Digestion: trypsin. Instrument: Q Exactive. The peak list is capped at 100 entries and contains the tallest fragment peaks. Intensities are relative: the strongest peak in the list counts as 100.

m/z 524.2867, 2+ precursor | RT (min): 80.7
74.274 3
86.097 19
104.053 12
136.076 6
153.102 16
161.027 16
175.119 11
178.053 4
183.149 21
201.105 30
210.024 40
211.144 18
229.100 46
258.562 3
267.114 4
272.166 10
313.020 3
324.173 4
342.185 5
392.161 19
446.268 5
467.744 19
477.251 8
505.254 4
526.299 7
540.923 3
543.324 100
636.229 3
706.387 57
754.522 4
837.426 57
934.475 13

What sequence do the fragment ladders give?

The neutral mass of the precursor (m/z 524.2867, 2+) is 1046.559 Da.

y ladder as read from the C-terminus, with water plus a proton (19.018) as the base:
y1 175.119: +156.101 = R
y 446.268: +271.149 = a stretch of undetermined residues
y 543.324: +97.056 = P
y 706.387: +163.063 = Y
y 837.426: +131.039 = M
y 934.475: +97.049 = P
Gap between the last y ion and the whole peptide (MH+): 113.09 = L/I

The b-ion series, read from the N-terminus, with a start of 1.007 (one proton):
b2 211.144: +210.137 = possibly L/I + P
b3 342.185: +131.041 = M
b4 505.254: +163.069 = Y

That gives LPMYP(271.149 Da)R; these steps do not settle the rest. Leu and Ile weigh the same, so both are written L.

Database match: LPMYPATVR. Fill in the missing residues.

The gap of 271.149 is ATV, calculated 271.153.
The peptide's calculated mass is 1046.558 Da.

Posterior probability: 99%
Labelled peaks: y1 = 175.119; y4 = 446.268; y5 = 543.324; y5++ = 272.166; y6 = 706.387; y7 = 837.426; y8 = 934.475; y8++ = 467.744; b2 = 211.144; b3 = 342.185; b4 = 505.254; y5-NH3 = 526.299; b3-H2O = 324.173; a2 = 183.149; a4 = 477.251; PM-CO internal = 201.105; PM internal = 229.100; PMY internal = 392.161; immonium L/I = 86.097; immonium M = 104.053; immonium Y = 136.076